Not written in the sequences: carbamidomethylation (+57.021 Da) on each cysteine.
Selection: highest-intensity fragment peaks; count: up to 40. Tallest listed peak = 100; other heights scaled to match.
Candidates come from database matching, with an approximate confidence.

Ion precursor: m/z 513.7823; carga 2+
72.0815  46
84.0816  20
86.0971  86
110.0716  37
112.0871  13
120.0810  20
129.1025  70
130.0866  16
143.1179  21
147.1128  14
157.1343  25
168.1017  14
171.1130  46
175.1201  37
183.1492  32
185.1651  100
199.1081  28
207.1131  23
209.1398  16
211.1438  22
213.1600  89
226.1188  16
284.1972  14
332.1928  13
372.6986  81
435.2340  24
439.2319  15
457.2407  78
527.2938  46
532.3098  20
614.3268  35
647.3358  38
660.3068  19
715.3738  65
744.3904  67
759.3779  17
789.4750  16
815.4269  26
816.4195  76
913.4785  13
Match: LPTTSPTGPR
ID confidence: near certain, 99%
Mods: none | Theoretical neutral mass: 1025.5506 Da | Explained intensity: 36% | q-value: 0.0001 | Taxon: Frankia alni | Neutral mass: 1025.550 Da
Peaks accounted for: imm. L/I = 86.10 | imm. R-NH3 = 112.09 | y1 = 175.12 | a2 = 183.15 | b2 = 211.14 | a3 = 284.20 | y9++ = 457.24 | y5 = 527.29 | y6 = 614.33 | y7 = 715.37 | y8 = 816.42 | y9 = 913.48

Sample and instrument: The origin of the sample is Frankia alni ACN14a. Experimental condition: strain: ACN14a. enzyme=trypsin. Mass spectrometer: Q Exactive.